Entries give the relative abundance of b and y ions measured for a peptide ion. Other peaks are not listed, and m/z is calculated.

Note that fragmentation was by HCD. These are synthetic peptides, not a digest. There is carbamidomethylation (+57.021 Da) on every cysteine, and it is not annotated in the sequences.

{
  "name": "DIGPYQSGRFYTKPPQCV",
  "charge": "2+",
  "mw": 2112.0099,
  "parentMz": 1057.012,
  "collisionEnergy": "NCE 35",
  "mz_values": [229.118, 278.117, 286.140, 406.175, 503.228, 600.281, 728.376, 805.902, 918.457, 942.957, 974.469, 992.487, 999.499, 1284.601, 1385.648, 1513.743],
  "intensity_values": [5, 8, 2, 2, 20, 100, 3, 7, 2, 4, 3, 2, 4, 2, 3, 15],
  "ann": ["b2+", "y2+", "b3+", "y3+", "y4+", "y5+", "y6+", "b14++", "b16++", "y16++", "b9+", "y8+", "y17++", "b11+", "b12+", "b13+"]
}

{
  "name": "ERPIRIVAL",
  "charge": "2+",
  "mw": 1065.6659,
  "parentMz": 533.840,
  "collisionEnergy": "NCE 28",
  "mz_values": [132.102, 203.139, 286.151, 326.698, 383.240, 391.268, 432.774, 468.293, 469.319, 496.288, 571.393, 781.529],
  "intensity_values": [4, 10, 25, 5, 3, 4, 5, 13, 100, 1, 1, 64],
  "ann": ["y1+", "y2+", "b2+", "b5++", "b6++", "y7++", "b7++", "b8++", "y8++", "b4+", "y5+", "y7+"]
}

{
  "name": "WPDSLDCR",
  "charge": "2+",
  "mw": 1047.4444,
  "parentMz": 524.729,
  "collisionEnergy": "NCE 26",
  "mz_values": [175.119, 284.139, 335.150, 399.166, 431.690, 450.177, 486.198, 563.261, 650.293, 714.309, 765.320, 862.372],
  "intensity_values": [3, 9, 47, 3, 72, 26, 1, 11, 45, 16, 41, 100],
  "ann": ["y1+", "b2+", "y2+", "b3+", "y7++", "y3+", "b4+", "y4+", "y5+", "b6+", "y6+", "y7+"]
}

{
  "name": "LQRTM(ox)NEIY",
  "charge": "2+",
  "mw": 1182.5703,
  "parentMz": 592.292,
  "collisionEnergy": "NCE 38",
  "mz_values": [182.081, 242.150, 295.165, 323.671, 380.692, 398.251, 445.213, 499.299, 646.334, 760.377, 889.420],
  "intensity_values": [43, 13, 10, 12, 10, 23, 16, 7, 29, 46, 100],
  "ann": ["y1+", "b2+", "y2+", "b5++", "b6++", "b3+", "b7++", "b4+", "b5+", "b6+", "b7+"]
}

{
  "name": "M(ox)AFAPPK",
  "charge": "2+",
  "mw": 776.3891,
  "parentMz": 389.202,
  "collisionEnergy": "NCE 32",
  "mz_values": [147.113, 219.080, 244.166, 280.166, 341.218, 366.148, 412.255, 437.185, 534.238, 559.324, 630.361],
  "intensity_values": [8, 13, 37, 1, 100, 11, 19, 6, 1, 7, 6],
  "ann": ["y1+", "b2+", "y2+", "y5++", "y3+", "b3+", "y4+", "b4+", "b5+", "y5+", "y6+"]
}